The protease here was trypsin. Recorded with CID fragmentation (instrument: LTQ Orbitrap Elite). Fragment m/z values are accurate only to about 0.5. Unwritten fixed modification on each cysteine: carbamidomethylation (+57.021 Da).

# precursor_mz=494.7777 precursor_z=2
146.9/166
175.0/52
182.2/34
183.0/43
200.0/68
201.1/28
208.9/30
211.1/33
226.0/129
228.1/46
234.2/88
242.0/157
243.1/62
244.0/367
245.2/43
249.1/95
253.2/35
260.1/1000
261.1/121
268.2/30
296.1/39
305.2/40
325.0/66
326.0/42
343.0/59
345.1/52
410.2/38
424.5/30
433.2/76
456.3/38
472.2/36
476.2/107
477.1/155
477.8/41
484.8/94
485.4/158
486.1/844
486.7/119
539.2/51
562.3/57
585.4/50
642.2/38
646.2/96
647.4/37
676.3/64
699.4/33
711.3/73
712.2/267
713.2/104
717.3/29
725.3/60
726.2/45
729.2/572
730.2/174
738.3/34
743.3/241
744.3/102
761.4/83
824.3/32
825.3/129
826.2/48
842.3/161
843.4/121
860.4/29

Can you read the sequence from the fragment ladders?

Precursor neutral mass is 987.541 Da (m/z 494.7777, charge state 2+).

We read the y series from the C-terminus, starting from water plus a proton (19.018):
y1 146.9: +127.9 = K/Q
y2 260.1: +113.2 = L/I
y(n) 646.2: +386.1 = a gap of unknown composition
y(n) 761.4: +115.2 = D
y(n) 860.4: +99.0 = V
MH+ minus the last y ion: 128.1 = K/Q

b ladder (N-terminus first), start = proton (1.007):
b2 228.1: +227.1 = tentatively A + R, or K/Q + V, or L/I + N, order unknown
b3 343.0: +114.9 = D
b(n) 729.2: +386.2 = a gap of unknown composition
b(n) 842.3: +113.1 = L/I
Gap from the last b ion to MH+ - H2O: 128.2 = K/Q

Reading, N- to C-terminus: (K/Q)VD[386.2]L(K/Q) (unresolved stretches are given as masses). Any L could be I.

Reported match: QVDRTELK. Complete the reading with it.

- RTE: calculated 386.191, observed 386.2
Peptide mass: 987.535 Da (calculated).

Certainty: 0.99
Annotated peaks: [(146.9, "y1+"), (200.0, "a2+"), (228.1, "b2+"), (242.0, "y2-H2O+"), (260.1, "y2+"), (325.0, "b3-H2O+"), (343.0, "b3+"), (472.2, "y4-H2O+"), (486.1, "precursor-H2O++"), (646.2, "y5+"), (647.4, "y5+ iso1"), (711.3, "b6-H2O+"), (712.2, "b6-NH3+"), (713.2, "b6-NH3+ iso1"), (729.2, "b6+"), (730.2, "b6+ iso1"), (743.3, "y6-H2O+"), (761.4, "y6+"), (824.3, "b7-H2O+"), (825.3, "b7-NH3+"), (826.2, "b7-NH3+ iso1"), (842.3, "b7+"), (860.4, "y7+")]